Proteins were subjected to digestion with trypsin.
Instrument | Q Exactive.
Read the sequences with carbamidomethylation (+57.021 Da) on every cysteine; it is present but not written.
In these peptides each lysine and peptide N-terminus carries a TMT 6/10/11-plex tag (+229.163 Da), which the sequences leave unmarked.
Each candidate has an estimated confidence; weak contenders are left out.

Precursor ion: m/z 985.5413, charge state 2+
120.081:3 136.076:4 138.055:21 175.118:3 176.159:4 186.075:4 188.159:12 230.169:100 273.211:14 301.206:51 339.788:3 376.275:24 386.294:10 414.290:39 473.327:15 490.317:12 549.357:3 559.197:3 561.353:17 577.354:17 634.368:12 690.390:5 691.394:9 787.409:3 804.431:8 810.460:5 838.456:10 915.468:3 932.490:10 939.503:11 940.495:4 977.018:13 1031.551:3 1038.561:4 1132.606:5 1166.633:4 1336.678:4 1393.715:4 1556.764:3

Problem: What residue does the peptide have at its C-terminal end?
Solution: Lysine (K)

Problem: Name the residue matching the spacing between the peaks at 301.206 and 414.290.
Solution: Observed difference: 113.084. Matching residue: leucine or isoleucine (L/I). Residue mass: 113.084.

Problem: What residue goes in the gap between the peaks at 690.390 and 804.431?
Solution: The gap amounts to 114.041; the matching residue is asparagine (N) at residue mass 114.043.

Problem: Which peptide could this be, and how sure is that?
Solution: ALYGGFTVQNEANK - high, 99%

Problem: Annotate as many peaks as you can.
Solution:
m/z 230.169: whole tag
m/z 301.206: b1
m/z 414.290: b2
m/z 376.275: y1
m/z 561.353: y3
m/z 577.354: b3
m/z 273.211: a1
m/z 977.018: p-NH3²⁺
m/z 490.317: y2
m/z 634.368: b4
m/z 939.503: b7
m/z 932.490: y6
m/z 386.294: a2
m/z 838.456: b6
m/z 691.394: b5
m/z 804.431: y5
m/z 1132.606: y8
m/z 810.460: a6
m/z 690.390: y4
m/z 1038.561: b8
m/z 1166.633: b9
m/z 136.076: Imm-Y
m/z 1393.715: y11
m/z 1336.678: y10
m/z 1556.764: y12
m/z 549.357: a3
m/z 1031.551: y7
m/z 915.468: y6-NH3
m/z 120.081: Imm-F
m/z 787.409: y5-NH3

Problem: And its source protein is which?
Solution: Fibrinogen beta chain (FGB, A0ABI7Z0Z5), residues 394 to 407.

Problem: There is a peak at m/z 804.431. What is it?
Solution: m/z 804.431 represents y5, namely the last 5 residues (NEANK), charge 1+.